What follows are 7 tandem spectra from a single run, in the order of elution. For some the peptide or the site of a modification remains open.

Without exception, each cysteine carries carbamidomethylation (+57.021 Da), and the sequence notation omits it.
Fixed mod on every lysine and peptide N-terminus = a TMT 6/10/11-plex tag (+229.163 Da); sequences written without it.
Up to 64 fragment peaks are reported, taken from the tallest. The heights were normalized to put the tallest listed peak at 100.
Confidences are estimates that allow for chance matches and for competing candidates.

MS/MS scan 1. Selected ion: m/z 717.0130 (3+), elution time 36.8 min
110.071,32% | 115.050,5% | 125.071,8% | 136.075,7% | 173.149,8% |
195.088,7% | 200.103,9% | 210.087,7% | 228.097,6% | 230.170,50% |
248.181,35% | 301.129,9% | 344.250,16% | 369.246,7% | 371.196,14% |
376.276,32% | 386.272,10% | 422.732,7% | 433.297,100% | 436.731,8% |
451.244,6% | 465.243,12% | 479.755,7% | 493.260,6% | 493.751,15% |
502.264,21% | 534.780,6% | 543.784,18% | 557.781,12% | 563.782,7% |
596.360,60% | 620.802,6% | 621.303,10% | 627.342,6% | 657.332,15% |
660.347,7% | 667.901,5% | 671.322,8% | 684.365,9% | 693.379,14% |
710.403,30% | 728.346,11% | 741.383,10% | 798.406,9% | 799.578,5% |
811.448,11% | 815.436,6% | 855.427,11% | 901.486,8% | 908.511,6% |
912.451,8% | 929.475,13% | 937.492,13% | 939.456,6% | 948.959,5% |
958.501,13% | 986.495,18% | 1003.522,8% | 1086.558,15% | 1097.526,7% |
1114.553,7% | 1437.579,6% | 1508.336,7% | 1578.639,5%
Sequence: RGSGGGGGGGGQGS[+79.9663]TNYGK (0.98)
Modifications: phosphorylation on S14 | Precursor mass error: +2.6 ppm | Organism: Homo sapiens | Neutral mass: 2148.017 Da | Order taken from the database: G2-G8, G13-S14
Annotated peaks: internal GG = 115.050, immonium Y = 136.075, intact tag = 230.170, b7-NH3++ = 371.196, y1 = 376.276, b1 = 386.272, y2 = 433.297, b9++ = 436.731, b10++ = 465.243, b11++ = 493.751, b12++ = 557.781, y3 = 596.360, b14-H3PO4++ = 620.802, b5-NH3 = 627.342, b15-H3PO4++ = 671.322, y4-NH3 = 693.379, y4 = 710.403, b16-H3PO4++ = 728.346, b7-NH3 = 741.383, b8-NH3 = 798.406, y5 = 811.448, b8 = 815.436, b9-NH3 = 855.427, a10 = 901.486, b10-NH3 = 912.451, b10 = 929.475, y7-H3PO4 = 937.492, a11 = 958.501, b11 = 986.495, a12 = 1086.558, b12-NH3 = 1097.526, b12 = 1114.553

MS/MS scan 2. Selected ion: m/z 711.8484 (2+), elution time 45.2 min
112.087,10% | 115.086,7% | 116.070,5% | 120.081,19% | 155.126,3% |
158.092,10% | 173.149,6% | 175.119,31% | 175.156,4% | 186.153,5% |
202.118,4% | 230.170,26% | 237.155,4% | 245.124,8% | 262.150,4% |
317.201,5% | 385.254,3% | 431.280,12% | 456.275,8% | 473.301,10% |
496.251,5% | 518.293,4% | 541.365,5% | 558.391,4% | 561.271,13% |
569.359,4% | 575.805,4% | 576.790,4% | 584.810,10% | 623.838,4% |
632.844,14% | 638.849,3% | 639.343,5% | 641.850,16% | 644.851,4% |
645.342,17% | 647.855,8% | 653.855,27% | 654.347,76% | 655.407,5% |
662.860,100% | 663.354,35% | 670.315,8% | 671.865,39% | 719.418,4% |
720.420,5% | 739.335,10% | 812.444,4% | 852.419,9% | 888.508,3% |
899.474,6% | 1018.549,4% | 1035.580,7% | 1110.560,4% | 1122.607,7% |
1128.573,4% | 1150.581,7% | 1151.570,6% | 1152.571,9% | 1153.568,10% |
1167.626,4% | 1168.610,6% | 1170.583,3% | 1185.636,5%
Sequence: SRIS[+79.9663]SSSFSR (0.95)
Modifications: phosphorylation on S4 | Precursor mass error: -3.1 ppm | Organism: Homo sapiens | Neutral mass: 1421.682 Da | Order taken from the database: I3-S4, S7-F8
Annotated peaks: immonium R-NH3 = 112.087, immonium F = 120.081, y1-NH3 = 158.092, y1 = 175.119, intact tag = 230.170, y2-NH3 = 245.124, y2 = 262.150, b1 = 317.201, b2-NH3 = 456.275, b2 = 473.301, y4 = 496.251, a3 = 558.391, b3-NH3 = 569.359, b9-H3PO4++ = 575.805, b4-H3PO4 = 655.407, precursor-H3PO4++ = 662.860, y6 = 670.315, y7-H3PO4 = 739.335, y8-H3PO4 = 852.419

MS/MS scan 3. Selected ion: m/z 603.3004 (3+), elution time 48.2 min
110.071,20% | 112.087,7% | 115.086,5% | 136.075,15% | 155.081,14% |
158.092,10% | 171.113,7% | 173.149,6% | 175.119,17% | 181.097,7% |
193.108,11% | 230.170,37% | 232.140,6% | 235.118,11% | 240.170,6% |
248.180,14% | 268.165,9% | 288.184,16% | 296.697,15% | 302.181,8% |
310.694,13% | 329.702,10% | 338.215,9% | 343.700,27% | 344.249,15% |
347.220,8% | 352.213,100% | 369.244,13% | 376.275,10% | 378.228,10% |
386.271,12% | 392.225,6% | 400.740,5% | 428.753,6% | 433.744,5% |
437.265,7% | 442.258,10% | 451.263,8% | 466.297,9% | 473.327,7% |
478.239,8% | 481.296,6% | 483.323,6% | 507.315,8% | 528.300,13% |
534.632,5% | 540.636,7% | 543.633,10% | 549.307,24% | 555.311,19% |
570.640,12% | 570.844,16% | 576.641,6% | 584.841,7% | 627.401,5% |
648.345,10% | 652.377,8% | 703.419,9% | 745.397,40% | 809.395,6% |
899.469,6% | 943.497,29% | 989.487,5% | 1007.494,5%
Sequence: RPHT[+79.9663]PTPGIYM[+15.9949]GR (0.99)
Modifications: phosphorylation on T4 and oxidation on M11 | Precursor mass error: -0.5 ppm | Organism: Homo sapiens | Neutral mass: 1806.879 Da | Order taken from the database: P5-T6, P7-M11
Annotated peaks: immonium H = 110.071, immonium R-NH3 = 112.087, immonium Y = 136.075, y1-NH3 = 158.092, y1 = 175.119, intact tag = 230.170, y2 = 232.140, internal PGI = 268.165, b3-NH3++ = 302.181, b3++ = 310.694, b4-H3PO4++ = 352.213, b1 = 386.271, b5-H3PO4++ = 400.740, b6-H3PO4++ = 451.263, b2-NH3 = 466.297, y4-CH4SO = 478.239, b2 = 483.323, b8-H3PO4++ = 528.300, precursor-H3PO4+++ = 570.640, b9-H3PO4++ = 584.841, y6-CH4SO = 648.345, b4-H3PO4 = 703.419, y7-CH4SO = 745.397, y7 = 809.395, y9-CH4SO = 943.497, y9-H2O = 989.487, y9 = 1007.494

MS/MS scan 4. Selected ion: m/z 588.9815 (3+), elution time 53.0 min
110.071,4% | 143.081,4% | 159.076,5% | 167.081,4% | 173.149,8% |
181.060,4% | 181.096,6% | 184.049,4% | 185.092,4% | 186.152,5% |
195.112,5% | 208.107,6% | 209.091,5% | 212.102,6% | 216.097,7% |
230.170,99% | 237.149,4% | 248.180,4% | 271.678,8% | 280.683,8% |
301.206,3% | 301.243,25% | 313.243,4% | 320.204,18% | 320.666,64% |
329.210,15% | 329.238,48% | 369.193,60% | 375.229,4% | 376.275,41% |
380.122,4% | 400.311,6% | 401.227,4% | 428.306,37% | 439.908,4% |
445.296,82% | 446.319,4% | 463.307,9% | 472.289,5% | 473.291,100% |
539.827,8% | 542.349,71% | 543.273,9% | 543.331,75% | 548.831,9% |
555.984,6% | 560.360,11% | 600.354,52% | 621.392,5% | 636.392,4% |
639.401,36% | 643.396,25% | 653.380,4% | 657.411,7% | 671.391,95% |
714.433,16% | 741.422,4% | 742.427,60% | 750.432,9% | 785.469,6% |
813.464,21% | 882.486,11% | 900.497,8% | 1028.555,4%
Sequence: VVN[+0.9840]GAAASQPPS[+79.9663]K (0.65); or anything else (0.35)
Neutral mass: 1763.923 Da
Annotated peaks: internal AA = 143.081, internal AS = 159.076, internal PP = 195.112, internal SQ = 216.097, intact tag = 230.170, y3-H3PO4++ = 271.678, a1 = 301.243, y4-H3PO4++ = 320.204, y3++ = 320.666, b1 = 329.238, y4++ = 369.193, y1 = 376.275, a2 = 400.311, b2 = 428.306, y2-H3PO4 = 445.296, y3-H3PO4 = 542.349, y2 = 543.273, b3 = 543.331, b4 = 600.354, y4-H3PO4 = 639.401, a5 = 643.396, b5-H2O = 653.380, b5 = 671.391, a6 = 714.433, b6 = 742.427, a7 = 785.469, b7 = 813.464, b8-H2O = 882.486, b8 = 900.497, b9 = 1028.555

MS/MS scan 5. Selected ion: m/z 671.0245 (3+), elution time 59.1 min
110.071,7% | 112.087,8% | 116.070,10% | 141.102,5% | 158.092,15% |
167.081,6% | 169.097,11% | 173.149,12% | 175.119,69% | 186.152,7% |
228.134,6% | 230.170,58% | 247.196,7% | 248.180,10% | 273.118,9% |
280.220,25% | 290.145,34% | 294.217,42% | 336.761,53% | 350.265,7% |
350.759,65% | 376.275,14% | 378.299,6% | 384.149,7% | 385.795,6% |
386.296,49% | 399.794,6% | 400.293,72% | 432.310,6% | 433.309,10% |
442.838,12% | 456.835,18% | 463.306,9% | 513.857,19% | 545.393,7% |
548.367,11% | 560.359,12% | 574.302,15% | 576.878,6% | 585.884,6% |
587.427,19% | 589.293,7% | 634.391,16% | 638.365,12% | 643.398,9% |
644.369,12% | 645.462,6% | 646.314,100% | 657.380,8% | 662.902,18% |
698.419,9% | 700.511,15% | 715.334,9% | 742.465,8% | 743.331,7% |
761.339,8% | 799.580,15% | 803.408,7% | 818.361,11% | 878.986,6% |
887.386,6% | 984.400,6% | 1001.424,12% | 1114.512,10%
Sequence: KLVINS[+79.9663]GN[+0.9840]GAVEDR (0.90)
Modifications: phosphorylation on S6 and deamidation on N8 | Precursor mass error: -1.8 ppm | Organism: Homo sapiens | Neutral mass: 2010.052 Da | Order taken from the database: A10-E12
Annotated peaks: immonium R-NH3 = 112.087, y1-NH3 = 158.092, y1 = 175.119, internal IN = 228.134, intact tag = 230.170, y2-NH3 = 273.118, y2 = 290.145, b1++ = 294.217, b2++ = 350.759, b3++ = 400.293, b4++ = 456.835, b5++ = 513.857, b6-H3PO4++ = 548.367, b7-H3PO4++ = 576.878, b1 = 587.427, y5 = 589.293, b8-H3PO4++ = 634.391, precursor-H3PO4+++ = 638.365, y6 = 646.314, b9-H3PO4++ = 662.902, b10-H3PO4++ = 698.419, b2 = 700.511, y7-H2O = 743.331, y7 = 761.339, b3 = 799.580, y8 = 818.361, y9-H3PO4 = 887.386, y10-H3PO4 = 1001.424, y11-H3PO4 = 1114.512

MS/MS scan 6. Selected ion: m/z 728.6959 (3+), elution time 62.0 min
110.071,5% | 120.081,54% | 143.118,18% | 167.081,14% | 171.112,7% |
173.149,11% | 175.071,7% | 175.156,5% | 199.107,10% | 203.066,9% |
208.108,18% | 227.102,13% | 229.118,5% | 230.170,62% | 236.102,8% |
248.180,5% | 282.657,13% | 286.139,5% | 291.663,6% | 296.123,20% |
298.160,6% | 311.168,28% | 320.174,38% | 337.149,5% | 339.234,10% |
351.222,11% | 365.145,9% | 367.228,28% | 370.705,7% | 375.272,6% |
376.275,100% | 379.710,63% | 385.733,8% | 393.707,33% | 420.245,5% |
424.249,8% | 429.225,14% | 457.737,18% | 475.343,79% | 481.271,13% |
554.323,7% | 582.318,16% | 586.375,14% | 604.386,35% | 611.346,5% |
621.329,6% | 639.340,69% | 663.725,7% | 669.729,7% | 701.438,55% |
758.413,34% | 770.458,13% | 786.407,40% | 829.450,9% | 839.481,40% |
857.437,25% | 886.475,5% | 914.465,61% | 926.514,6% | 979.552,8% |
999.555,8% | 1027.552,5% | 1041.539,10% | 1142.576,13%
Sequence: HGGTGFAGIDSSS[+79.9663]PEVK (0.95)
Modifications: phosphorylation on S13 | Precursor mass error: -0.3 ppm | Organism: Homo sapiens | Neutral mass: 2183.066 Da | Order taken from the database: S11-S13
Annotated peaks: immonium H = 110.071, immonium F = 120.081, internal GI-CO = 143.118, internal GI = 171.112, internal SS = 175.071, internal PE-CO = 199.107, internal DS = 203.066, internal PE = 227.102, internal ID = 229.118, intact tag = 230.170, b4-H2O++ = 282.657, internal GID = 286.139, b4++ = 291.663, b5-H2O++ = 311.168, b5++ = 320.174, a1 = 339.234, y4++ = 351.222, b1 = 367.228, y1 = 376.275, y5-H3PO4++ = 385.733, b6++ = 393.707, b2 = 424.249, b7++ = 429.225, b8++ = 457.737, y2 = 475.343, b3 = 481.271, a4 = 554.323, b4 = 582.318, y3-H2O = 586.375, y3 = 604.386, a5 = 611.346, b5-H2O = 621.329, b5 = 639.340, y4 = 701.438, a6 = 758.413, y5-H3PO4 = 770.458, b6 = 786.407, a7 = 829.450, b7 = 857.437, a8 = 886.475, b8 = 914.465, a9 = 999.555, b9 = 1027.552, b10 = 1142.576

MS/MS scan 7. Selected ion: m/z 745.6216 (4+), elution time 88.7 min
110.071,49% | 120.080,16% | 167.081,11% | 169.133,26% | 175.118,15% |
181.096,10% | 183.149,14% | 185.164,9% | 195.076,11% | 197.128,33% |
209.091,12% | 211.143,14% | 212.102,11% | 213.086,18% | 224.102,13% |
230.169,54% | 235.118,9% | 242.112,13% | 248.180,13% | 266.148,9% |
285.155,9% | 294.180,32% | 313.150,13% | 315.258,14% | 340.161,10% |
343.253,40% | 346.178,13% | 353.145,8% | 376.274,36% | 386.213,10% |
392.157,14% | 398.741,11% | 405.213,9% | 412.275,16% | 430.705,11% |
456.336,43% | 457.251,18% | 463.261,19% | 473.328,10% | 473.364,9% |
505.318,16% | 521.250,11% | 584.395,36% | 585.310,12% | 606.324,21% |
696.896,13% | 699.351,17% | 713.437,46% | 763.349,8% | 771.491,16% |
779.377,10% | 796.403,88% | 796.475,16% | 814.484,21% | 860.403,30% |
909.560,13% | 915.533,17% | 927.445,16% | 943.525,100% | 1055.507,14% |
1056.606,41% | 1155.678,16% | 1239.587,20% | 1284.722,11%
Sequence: LLQETELVEPLT[+79.9663]PSGAMPNQAQM[+15.9949]R selected as M+1 (0.65); or LLQETELVEPLTPS[+79.9663]GAMPNQAQM[+15.9949]R selected as M+1 (0.35)
The peaks do not settle the modification site.
Organism: Homo sapiens | Neutral mass: 2978.457 Da (M+1 peak)
Annotated peaks, taking the likeliest candidate: y1 = 175.118, internal PSG-H2O = 224.102, intact tag = 230.169, internal PSG = 242.112, internal PSGA = 313.150, a1 = 315.258, internal PNQ = 340.161, b1 = 343.253, y3-CH4SO = 386.213, internal PLT[+79.9663] = 392.157, y7++ = 430.705, b2 = 456.336, y4-CH4SO = 457.251, y4 = 521.250, b3 = 584.395, y5-CH4SO = 585.310, y6-CH4SO = 699.351, b4 = 713.437, y6 = 763.349, y7-CH4SO = 796.403, b5-H2O = 796.475, b5 = 814.484, y7 = 860.403, a6 = 915.533, y8-CH4SO = 927.445, b6 = 943.525, y10-CH4SO = 1055.507, b7 = 1056.606, b8 = 1155.678, y12-CH4SO = 1239.587, b9 = 1284.722

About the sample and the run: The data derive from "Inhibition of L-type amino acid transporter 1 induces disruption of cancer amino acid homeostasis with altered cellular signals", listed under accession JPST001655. Sampled organism(s): Homo sapiens. Recorded for this sample: material: biliary tract cancer cells; strain: KKU-100; time: 15 min; extract: Fe(III)-IMAC phosphopeptide enrichment. Proteins were cut into peptides with trypsin. Instrument of acquisition: Q Exactive.